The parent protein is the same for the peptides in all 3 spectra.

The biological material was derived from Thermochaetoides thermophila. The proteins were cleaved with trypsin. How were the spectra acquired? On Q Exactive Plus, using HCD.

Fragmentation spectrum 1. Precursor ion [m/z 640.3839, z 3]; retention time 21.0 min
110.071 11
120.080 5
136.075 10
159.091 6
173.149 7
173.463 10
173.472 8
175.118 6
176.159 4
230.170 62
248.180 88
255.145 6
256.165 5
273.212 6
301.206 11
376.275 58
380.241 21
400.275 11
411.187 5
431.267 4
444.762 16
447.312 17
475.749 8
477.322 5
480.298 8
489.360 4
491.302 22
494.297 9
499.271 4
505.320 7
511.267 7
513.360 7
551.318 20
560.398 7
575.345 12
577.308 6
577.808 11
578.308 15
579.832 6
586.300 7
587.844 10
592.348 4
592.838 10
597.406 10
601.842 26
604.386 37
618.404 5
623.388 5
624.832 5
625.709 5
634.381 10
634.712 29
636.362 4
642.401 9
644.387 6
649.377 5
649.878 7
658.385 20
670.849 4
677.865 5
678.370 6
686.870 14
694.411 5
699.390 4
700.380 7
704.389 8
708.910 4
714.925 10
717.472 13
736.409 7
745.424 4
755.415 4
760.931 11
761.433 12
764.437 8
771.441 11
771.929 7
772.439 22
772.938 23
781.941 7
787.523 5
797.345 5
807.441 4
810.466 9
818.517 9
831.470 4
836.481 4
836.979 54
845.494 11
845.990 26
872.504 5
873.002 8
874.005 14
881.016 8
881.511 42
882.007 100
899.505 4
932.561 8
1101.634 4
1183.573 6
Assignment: (tmt)-K(tmt)D(cam)EVNTLLDK(tmt)
How sure: highly likely, 85%
Lower-ranked matches: nothing close
Peak assignments: whole tag at 230.17; y1 at 376.28; y3 at 604.39; parent-NH3^3 at 634.71; b6^2 at 601.84; b9^2 M+1 at 772.94; y2 at 491.30; b9^2 at 772.44; b2^2 at 380.24; b5^2 at 551.32; b7^2 at 658.39; b3^2 at 444.76; y4 at 717.47; b6-H2O^2 at 592.84; b8^2 at 714.93; parent-H2O^3 at 634.38; b4^2 at 494.30; y5 at 818.52; y6 at 932.56; b7-H2O^2 M+1 at 649.88; b7-H2O^2 at 649.38; b5 at 1101.63

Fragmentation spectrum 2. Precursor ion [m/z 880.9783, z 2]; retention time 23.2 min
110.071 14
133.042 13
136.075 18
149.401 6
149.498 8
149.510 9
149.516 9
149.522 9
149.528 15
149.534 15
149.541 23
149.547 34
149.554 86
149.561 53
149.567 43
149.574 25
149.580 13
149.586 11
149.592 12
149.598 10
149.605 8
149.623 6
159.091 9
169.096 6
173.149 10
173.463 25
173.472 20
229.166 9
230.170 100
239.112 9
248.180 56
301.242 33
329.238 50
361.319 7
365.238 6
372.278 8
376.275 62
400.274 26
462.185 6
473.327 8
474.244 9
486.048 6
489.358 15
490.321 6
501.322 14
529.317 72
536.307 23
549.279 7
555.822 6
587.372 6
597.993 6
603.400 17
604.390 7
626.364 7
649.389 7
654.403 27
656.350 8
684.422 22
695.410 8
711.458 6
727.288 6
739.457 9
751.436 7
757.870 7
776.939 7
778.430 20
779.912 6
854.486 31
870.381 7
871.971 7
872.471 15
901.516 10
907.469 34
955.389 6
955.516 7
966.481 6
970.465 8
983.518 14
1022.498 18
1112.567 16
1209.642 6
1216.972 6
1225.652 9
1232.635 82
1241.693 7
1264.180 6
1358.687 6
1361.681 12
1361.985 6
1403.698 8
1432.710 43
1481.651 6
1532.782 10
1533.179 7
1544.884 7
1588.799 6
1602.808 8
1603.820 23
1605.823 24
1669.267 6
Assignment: (tmt)-VAEPLDEELC(cam)K(tmt)
How sure: almost certain, 99%
Lower-ranked matches: nothing close
Peak assignments: whole tag at 230.17; y8 at 1232.64; b3 at 529.32; y1 at 376.28; b1 at 329.24; y10 at 1432.71; y5 at 907.47; a1 at 301.24; b6 at 854.49; b2 at 400.27; y2 at 536.31; y4 at 778.43; y6 at 1022.50; b8 at 1112.57; parent-NH3^2 at 872.47; a3 at 501.32; b7 at 983.52; C(cam) immonium at 133.04; y9 at 1361.68; b5 at 739.46; b9 at 1225.65; a2 at 372.28; parent-H2O^2 at 871.97; y3 at 649.39; b4 at 626.36; a5 at 711.46

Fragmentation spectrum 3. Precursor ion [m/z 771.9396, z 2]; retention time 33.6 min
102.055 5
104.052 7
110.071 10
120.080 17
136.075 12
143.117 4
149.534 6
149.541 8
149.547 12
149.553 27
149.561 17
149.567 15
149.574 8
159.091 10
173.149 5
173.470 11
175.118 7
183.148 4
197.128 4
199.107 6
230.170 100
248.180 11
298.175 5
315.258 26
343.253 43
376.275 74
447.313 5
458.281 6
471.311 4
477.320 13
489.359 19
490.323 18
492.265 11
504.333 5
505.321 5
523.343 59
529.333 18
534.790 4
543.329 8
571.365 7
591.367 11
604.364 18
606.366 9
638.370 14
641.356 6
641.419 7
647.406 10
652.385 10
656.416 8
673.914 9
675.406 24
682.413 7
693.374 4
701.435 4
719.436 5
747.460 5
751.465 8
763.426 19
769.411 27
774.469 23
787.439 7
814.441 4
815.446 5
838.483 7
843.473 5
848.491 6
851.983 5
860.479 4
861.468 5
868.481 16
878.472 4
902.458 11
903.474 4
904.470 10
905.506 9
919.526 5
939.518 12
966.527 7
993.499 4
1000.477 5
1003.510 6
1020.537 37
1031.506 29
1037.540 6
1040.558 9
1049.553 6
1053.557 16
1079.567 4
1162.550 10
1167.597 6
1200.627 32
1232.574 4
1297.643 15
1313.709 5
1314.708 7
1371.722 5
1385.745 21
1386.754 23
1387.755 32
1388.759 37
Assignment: (tmt)-IFNAVMN(deam)FK(tmt)
How sure: almost certain, 99%
Lower-ranked matches: nothing close
Peak assignments: whole tag at 230.17; y1 at 376.28; y2 at 523.34; b1 at 343.25; b7 at 1020.54; y8 at 1200.63; y4 at 769.41; a1 at 315.26; b4 at 675.41; b5 at 774.47; parent-NH3^2 at 763.43; b3 at 604.36; b2 at 490.32; F immonium at 120.08; y5 at 868.48; y7 at 1053.56; y3 at 638.37; y6 at 939.52; a4 at 647.41; b6 at 905.51; M immonium at 104.05; b8 at 1167.60; b7-NH3 at 1003.51

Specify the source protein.
Elongation factor 2 (CTHT_0033570, G0S5T7, Chaetomium thermophilum).

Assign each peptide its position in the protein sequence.
IFNAVMNFK (286-294), KDEVNTLLDK (295-304), VAEPLDEELCK (591-601).

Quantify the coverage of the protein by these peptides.
4% of the protein: 30 of 845 residues.